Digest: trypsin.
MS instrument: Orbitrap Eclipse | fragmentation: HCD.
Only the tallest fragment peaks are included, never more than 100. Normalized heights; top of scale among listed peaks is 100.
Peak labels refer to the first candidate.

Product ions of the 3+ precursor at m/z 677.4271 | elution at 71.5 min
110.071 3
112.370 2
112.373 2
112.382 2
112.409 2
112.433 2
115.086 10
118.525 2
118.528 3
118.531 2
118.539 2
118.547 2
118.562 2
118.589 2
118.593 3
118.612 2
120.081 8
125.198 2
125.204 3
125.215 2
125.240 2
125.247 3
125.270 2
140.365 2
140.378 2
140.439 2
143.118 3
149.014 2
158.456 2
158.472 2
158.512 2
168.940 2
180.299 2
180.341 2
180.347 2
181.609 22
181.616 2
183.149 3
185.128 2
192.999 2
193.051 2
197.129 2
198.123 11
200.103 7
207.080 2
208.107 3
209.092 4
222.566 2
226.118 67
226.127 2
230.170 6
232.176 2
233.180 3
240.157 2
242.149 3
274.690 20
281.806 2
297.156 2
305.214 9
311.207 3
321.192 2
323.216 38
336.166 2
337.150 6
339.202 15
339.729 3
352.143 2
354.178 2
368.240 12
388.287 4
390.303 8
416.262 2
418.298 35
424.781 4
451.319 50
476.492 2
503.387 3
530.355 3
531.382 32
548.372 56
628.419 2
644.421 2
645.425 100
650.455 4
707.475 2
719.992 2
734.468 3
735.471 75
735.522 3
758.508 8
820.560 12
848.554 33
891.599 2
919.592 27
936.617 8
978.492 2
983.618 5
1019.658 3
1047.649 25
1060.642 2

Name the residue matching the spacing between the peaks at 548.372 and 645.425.
Peak-to-peak difference 97.053; matches proline (P), residue mass 97.053.

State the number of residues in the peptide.
Residue count: 13.

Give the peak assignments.
mz,ion
451.319,y1 +K[TMTpro]
548.372,y2 +P
274.690,y2++
645.425,y3 +P
323.216,y3++
758.508,y4 +L
983.618,y6 +PQ
418.298,b1 +[TMTpro]-L
531.382,b2 +L
735.471,b4 +FG
848.554,b5 +I
919.592,b6 +A
1047.649,b7 +Q
390.303,a1
503.387,a2
650.455,a3
707.475,a4
820.560,a5
891.599,a6
1019.658,a7
185.128,internal IA
198.123,internal QP-CO
200.103,internal AQ
226.118,internal QP
242.149,internal QL
297.156,internal AQP
339.202,internal PQL
354.178,internal QPQ
120.081,imm F
305.214,tag ion

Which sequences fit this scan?
[TMTpro]-LLFGIAQPQLPPK[TMTpro] (confidence 99%)